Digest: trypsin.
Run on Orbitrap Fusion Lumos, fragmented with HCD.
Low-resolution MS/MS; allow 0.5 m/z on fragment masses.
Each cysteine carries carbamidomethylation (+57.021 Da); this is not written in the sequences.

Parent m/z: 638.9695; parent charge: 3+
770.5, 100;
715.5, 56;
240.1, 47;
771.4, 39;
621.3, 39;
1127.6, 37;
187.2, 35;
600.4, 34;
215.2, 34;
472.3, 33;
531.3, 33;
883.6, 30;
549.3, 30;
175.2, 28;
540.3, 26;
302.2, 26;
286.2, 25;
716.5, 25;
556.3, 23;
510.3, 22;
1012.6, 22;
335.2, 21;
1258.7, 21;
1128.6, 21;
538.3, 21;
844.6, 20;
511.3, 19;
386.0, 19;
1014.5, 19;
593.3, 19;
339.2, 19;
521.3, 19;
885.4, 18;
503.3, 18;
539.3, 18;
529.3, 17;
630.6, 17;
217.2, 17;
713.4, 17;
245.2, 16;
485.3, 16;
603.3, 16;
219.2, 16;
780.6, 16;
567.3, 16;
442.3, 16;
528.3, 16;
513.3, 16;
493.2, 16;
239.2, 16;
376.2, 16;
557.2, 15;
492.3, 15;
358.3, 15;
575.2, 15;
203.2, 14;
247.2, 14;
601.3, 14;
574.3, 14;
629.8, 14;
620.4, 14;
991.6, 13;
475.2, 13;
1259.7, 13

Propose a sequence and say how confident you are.
QQVSDVMDELGLQHCR
Estimated confidence: 99%
Could also be: none close

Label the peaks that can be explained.
y1+ (175.2) | b2-H2O+ (239.2) | b2-NH3+ (240.1) | y2+ (335.2) | b3-NH3+ (339.2) | y6++ (386.0) | y7++ (442.3) | y3+ (472.3) | b5-H2O+ (540.3) | y4+ (600.4) | y4+ M+1 (601.3) | y10++ (629.8) | y5+ (713.4) | y6+ (770.5) | y6+ M+1 (771.4) | y13++ (780.6) | y7+ (883.6) | y8+ (1012.6) | b9-H2O+ (1014.5) | y9+ (1127.6) | y9+ M+1 (1128.6) | y10+ (1258.7) | y10+ M+1 (1259.7)